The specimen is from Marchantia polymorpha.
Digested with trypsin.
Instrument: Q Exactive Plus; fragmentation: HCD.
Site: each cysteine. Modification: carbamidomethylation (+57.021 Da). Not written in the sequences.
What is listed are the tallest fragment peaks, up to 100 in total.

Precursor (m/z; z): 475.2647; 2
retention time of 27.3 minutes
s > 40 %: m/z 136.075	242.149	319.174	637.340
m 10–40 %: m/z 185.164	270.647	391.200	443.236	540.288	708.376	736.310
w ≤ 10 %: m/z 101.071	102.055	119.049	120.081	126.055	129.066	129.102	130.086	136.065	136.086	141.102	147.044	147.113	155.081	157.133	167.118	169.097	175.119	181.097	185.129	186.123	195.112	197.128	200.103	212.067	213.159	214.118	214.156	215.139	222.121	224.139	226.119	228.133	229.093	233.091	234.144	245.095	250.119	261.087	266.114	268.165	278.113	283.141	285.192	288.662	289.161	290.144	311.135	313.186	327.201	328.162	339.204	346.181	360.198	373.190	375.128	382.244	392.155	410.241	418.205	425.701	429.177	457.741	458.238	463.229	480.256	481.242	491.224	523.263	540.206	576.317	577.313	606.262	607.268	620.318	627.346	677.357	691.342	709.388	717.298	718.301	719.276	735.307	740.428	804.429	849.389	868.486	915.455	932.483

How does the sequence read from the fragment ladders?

Given a precursor m/z of 475.2647 and a charge of 2+, the neutral mass equals 948.515 Da.

Starting from water plus a proton (19.018), the y series reads from the C-terminus:
y1 175.119: +156.101 = R
y? 289.161: +114.042 = possibly N, or G + G
y? 346.181: +57.020 = G
y? 443.236: +97.055 = P
y? 540.288: +97.052 = P
y? 637.340: +97.052 = P
y? 708.376: +71.036 = A
Step from the final y ion to the whole peptide (MH+): 241.15 = a gap that could be L/I + Q

From the N-terminus, the b series, with one proton (1.007) as its origin:
b? 129.066: +128.059 = a gap that could be Q, or A + G
b? 242.149: +113.083 = L/I
b? 313.186: +71.037 = A
b? 410.241: +97.055 = P

These steps get as far as [gap 128.059]LAPPPG[gap 114.042]R, leaving the gaps open. L stands for leucine or isoleucine, which have the same mass.

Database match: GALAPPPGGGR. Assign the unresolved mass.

128.059: GA, 128.059 by calculation
114.042: GG, 114.043 by calculation
Total: 948.514 Da calculated, 948.515 Da from the precursor.

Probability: 99%
What each peak is: 101.071 -> a2, 129.066 -> b2, 141.102 -> internal-AP-CO, 155.081 -> internal-PG, 157.133 -> internal-AL-CO, 167.118 -> internal-PP-CO, 169.097 -> internal-AP, 175.119 -> y1, 185.129 -> internal-AL, 195.112 -> internal-PP, 214.156 -> a3, 222.121 -> y5(2+), 224.139 -> b3-H2O, 242.149 -> b3, 270.647 -> y6(2+), 285.192 -> a4, 289.161 -> y3, 313.186 -> b4, 319.174 -> y7(2+), 346.181 -> y4, 382.244 -> a5, 410.241 -> b5, 443.236 -> y5, 463.229 -> internal-PPPGGG, 523.263 -> y6-NH3, 540.288 -> y6, 620.318 -> y7-NH3, 637.340 -> y7, 708.376 -> y8, 804.429 -> y9-NH3